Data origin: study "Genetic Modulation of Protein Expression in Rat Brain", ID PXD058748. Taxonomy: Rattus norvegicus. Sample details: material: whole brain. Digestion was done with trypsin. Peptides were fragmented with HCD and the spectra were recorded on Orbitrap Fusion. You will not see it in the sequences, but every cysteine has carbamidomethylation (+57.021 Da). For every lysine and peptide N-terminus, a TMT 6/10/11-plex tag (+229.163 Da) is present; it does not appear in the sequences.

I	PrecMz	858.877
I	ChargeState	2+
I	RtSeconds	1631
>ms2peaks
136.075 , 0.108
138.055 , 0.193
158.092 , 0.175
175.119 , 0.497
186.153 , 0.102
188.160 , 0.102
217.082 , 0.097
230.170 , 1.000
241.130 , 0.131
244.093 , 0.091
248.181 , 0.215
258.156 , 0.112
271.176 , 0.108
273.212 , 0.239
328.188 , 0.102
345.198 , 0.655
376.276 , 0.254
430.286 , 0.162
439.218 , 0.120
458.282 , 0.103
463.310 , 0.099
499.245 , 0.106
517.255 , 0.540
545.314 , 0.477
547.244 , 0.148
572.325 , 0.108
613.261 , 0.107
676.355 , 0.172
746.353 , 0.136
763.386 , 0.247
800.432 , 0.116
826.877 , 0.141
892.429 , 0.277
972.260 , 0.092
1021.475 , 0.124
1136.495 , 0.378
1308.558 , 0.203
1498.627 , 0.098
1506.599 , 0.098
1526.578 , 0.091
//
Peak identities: whole tag (230.170); b1 (345.198); y4-CH4SO (517.255); y1 (175.119); b3 (545.314); b8 (1136.495); b6 (892.429); b5 (763.386); y11-CH4SO (1308.558); y1-NH3 (158.092); b4 (676.355); a2 (430.286); precursor-CH4SO²⁺ (826.877); b7 (1021.475); b2 (458.282)
Call: DLSMSEEDQM[Oxidation]MR (confidence 55%); DLSMSEEDQMM[Oxidation]R (confidence 40%)
Too few site-determining ions to place the modification firmly.